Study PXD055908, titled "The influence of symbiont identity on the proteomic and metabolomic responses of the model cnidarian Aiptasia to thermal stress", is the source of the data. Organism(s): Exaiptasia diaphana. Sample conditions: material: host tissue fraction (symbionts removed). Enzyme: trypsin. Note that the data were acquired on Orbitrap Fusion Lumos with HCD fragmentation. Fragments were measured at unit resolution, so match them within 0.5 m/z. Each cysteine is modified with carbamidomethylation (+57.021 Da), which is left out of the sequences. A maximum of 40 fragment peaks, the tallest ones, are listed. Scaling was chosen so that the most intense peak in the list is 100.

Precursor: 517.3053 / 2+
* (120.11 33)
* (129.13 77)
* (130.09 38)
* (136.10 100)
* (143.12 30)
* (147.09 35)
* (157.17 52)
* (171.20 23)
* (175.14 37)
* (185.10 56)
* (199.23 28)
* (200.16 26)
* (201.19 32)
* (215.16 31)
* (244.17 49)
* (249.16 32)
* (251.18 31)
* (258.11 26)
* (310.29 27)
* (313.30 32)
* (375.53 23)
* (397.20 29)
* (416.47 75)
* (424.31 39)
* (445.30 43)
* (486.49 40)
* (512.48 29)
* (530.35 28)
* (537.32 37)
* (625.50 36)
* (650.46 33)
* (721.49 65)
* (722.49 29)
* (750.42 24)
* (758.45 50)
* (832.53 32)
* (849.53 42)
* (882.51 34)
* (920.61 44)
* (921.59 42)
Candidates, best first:
* IAQALINYK - 0.99
Precursor mass error: -0.7 ppm | Explained intensity: 43% | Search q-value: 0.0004 | Protein match: Uncharacterized protein (A0A913X4U5) | Position in protein: 303-311 | Taxon: Exaiptasia diaphana | Order taken from the database: none
Peaks accounted for:
m/z 136.10: Imm-Y
m/z 129.13: y1-H2O
m/z 721.49: y6
m/z 185.10: b2
m/z 157.17: a2
m/z 920.61: y8
m/z 849.53: y7
m/z 424.31: y3
m/z 537.32: y4
m/z 147.09: y1
m/z 650.46: y5
m/z 313.30: b3
m/z 722.49: y6 13C
m/z 310.29: y2